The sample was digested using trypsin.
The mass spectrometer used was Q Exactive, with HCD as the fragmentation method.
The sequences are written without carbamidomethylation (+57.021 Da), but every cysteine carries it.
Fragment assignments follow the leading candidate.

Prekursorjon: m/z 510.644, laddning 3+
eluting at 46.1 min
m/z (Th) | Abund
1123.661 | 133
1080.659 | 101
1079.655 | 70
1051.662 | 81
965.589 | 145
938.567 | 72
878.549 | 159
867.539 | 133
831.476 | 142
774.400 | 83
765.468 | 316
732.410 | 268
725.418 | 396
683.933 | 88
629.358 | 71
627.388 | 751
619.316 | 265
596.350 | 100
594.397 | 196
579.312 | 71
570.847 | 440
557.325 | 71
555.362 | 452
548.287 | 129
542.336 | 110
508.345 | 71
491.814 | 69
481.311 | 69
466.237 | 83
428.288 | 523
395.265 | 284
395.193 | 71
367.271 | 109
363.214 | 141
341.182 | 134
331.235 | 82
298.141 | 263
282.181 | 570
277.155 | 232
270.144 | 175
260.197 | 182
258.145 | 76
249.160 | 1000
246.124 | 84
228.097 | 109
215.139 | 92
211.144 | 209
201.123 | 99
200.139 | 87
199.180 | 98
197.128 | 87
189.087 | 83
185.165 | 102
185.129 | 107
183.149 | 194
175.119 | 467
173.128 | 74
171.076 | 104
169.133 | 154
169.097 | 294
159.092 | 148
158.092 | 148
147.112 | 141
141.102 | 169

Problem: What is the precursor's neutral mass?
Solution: A neutral mass of 1528.910 Da follows from (m/z − 1.00728) × 3.

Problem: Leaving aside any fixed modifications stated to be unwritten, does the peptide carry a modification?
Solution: No, none.

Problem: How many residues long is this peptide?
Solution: 14 residues.

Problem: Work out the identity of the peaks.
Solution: {"175.119": "y1+", "555.362": "y5+", "491.814": "y9++", "542.336": "y10++", "570.847": "y11++", "627.388": "y12++", "683.933": "y13++", "277.155": "b2+", "158.092": "y1-NH3+", "765.468": "y7-NH3+", "965.589": "y9-NH3+", "1123.661": "y11-NH3+", "249.160": "a2+"}

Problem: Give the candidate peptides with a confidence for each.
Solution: YLLGTSLARPVIAR
Est. probability: 99%
Could also be: none found

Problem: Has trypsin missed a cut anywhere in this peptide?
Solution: None.